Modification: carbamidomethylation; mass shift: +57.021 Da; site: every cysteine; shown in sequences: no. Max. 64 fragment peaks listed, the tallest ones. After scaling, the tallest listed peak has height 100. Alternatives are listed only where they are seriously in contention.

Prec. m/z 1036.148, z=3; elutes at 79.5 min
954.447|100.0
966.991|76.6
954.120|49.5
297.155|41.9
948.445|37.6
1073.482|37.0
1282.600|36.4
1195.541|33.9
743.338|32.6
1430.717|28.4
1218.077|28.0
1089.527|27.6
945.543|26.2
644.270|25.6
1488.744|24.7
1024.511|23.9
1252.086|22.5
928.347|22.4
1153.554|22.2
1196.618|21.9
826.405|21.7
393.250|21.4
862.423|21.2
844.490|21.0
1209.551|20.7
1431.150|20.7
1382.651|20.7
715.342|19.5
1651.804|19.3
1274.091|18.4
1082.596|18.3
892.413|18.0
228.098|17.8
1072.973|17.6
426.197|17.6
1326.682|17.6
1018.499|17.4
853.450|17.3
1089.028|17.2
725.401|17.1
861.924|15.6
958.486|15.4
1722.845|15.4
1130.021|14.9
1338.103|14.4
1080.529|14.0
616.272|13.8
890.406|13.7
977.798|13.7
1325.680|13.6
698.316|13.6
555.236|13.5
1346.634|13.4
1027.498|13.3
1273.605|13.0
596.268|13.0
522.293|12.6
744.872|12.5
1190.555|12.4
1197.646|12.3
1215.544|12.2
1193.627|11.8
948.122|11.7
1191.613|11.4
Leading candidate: SSAPAQEEEEDPLAYYENHTSQIEIVR at M+1
Certainty: fairly high
PTMs: none; Molecular formula: C133H201N35O51; Monoisotopic mass: 3104.4211 Da; Bonds covered: 17 of 26; Measured neutral mass: 3105.422 Da (M+1 peak); Order taken from the database: P4-A5, P12-L13, S21-R27
Peak labels: 844.490 y7, 945.543 y8 +T, 1082.596 y9 +H, 1196.618 y10 +N, 1325.680 y11 +E, 1488.744 y12 +Y, 744.872 y12++, 1651.804 y13 +Y, 826.405 y13++, 1722.845 y14 +A, 861.924 y14++, 966.991 y16++ +PL, 1024.511 y17++ +D, 1089.028 y18++ +E, 1153.554 y19++ +E, 1218.077 y20++ +E, 1282.600 y21++ +E, 1346.634 y22++ +Q, 954.120 y24+++ +PA, 977.798 y25+++ +A, 958.486 y16-NH3++, 1080.529 y18-NH3++, 1209.551 y20-NH3++, 1273.605 y21-H2O++, 1274.091 y21-NH3++, 1338.103 y22-NH3++, 228.098 b3-H2O, 297.155 PAQ internal, 426.197 PAQE internal, 862.423 y14++ M+1, 954.447 y24+++ M+1, 1089.527 y18++ M+1, 1326.682 y11 M+1

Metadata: The analysed material came from Homo sapiens. Conditions of this sample: material: lung tissue; clinical group: lung adenocarcinoma tumor; method: nanoLC-MS/MS, Q Exactive Plus, data-dependent, label-free. The sample was digested using trypsin. Method used for fragmentation: HCD.